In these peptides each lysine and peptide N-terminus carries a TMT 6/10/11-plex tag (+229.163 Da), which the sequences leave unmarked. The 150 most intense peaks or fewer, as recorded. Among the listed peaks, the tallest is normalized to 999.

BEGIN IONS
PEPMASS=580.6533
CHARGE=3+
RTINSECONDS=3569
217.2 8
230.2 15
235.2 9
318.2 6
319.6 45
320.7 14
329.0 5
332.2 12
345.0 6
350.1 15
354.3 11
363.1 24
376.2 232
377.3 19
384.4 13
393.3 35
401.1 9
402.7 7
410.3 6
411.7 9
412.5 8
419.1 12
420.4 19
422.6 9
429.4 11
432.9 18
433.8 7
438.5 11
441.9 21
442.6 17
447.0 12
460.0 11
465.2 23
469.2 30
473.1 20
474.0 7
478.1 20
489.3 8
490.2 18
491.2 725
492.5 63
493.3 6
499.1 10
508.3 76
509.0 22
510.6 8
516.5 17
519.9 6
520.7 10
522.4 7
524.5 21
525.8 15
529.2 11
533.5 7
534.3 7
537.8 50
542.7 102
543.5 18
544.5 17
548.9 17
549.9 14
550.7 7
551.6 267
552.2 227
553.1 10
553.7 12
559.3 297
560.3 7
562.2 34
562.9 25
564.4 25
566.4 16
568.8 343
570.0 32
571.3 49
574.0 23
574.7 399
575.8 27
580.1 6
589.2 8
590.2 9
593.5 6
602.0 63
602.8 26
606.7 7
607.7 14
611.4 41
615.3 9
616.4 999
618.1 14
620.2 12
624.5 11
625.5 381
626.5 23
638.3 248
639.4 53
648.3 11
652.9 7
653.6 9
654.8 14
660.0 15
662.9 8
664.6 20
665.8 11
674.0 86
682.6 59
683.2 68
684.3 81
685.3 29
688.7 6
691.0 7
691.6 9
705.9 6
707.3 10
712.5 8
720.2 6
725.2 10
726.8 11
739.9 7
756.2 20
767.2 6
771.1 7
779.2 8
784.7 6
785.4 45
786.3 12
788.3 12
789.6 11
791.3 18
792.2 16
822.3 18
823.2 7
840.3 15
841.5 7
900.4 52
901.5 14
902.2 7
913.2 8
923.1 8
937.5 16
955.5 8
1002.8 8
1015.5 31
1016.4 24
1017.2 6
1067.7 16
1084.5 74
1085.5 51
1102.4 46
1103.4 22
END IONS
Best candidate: VIELTDDSFDK
Match probability: 99%
Modified residues: only the fixed ones
Molecular formula: C72[13C]8H128N14[15N]2O26
Monoisotopic mass: 1738.9395 Da
Bond coverage: 8 of 10
Taxon: Homo sapiens
Order taken from the database: V1-E3
Assigned peaks: 319.6 y3(2+); 363.1 y4(2+); 376.2 y1; 377.3 y1 M+1; 393.3 b5(2+); 478.1 y6(2+); 491.2 y2; 508.3 b7(2+); 542.7 b8-H2O(2+); 551.6 b8(2+); 571.3 b3; 574.7 p-H2O(3+); 616.4 b9-H2O(2+); 625.5 b9(2+); 638.3 y3; 639.4 y3 M+1; 674.0 b10-H2O(2+); 684.3 b4; 685.3 b4 M+1; 785.4 b5; 786.3 b5 M+1; 900.4 b6; 901.5 b6 M+1; 1015.5 b7; 1016.4 b7 M+1; 1084.5 b8-H2O; 1085.5 b8-H2O M+1; 1102.4 b8; 1103.4 b8 M+1

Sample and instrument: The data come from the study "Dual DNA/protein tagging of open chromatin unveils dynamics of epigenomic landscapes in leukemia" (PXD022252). Origin (species): Homo sapiens. Biotin-labelled nuclear lysates enriched on streptavidin beads, on-bead LysC/trypsin digestion, TMT labelling, pooling, basic reversed-phase fractionation into 24 fractions; nanoLC on Accucore C18, Orbitrap Fusion with SPS-MS3 TMT quantification. Enzyme used for proteolysis: trypsin. MS instrument: LTQ Orbitrap | fragmentation: CID. Expect fragment mass errors of up to 0.5 m/z.